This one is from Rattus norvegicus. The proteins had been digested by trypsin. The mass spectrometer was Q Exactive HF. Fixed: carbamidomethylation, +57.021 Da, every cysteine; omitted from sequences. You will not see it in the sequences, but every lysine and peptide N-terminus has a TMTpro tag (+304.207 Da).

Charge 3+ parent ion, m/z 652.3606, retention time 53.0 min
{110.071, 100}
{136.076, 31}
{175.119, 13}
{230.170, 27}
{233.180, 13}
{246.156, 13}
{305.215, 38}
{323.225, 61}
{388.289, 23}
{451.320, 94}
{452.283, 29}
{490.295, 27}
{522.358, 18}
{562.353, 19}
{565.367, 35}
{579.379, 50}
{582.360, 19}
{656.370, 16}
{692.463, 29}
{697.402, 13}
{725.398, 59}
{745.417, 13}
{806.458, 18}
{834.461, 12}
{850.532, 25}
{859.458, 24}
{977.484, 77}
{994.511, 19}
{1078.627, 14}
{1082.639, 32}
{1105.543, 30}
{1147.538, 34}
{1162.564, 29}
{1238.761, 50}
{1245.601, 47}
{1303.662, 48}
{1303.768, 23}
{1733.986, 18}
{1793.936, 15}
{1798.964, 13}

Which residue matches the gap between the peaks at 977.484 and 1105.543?
The match is glutamine (Q): gap 128.059, residue mass 128.059.

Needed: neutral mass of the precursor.
1954.060 Da = 3 × (m/z − 1.00728).

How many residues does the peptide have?
Residues: 11.

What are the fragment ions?
110.071 -> imm. H, 451.320 -> y1, 977.484 -> b5, 725.398 -> b3, 579.379 -> y2, 1245.601 -> b8-H2O, 305.215 -> cleaved tag, 565.367 -> b2, 1105.543 -> b6, 452.283 -> b1, 692.463 -> y3, 1162.564 -> b7, 850.532 -> y5, 562.353 -> y2-NH3, 697.402 -> a3

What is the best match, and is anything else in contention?
FICHDQGTIQK, probability 0.99

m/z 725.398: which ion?
Identity of m/z 725.398: b3 - the first 3 residues (FIC), charge 1+.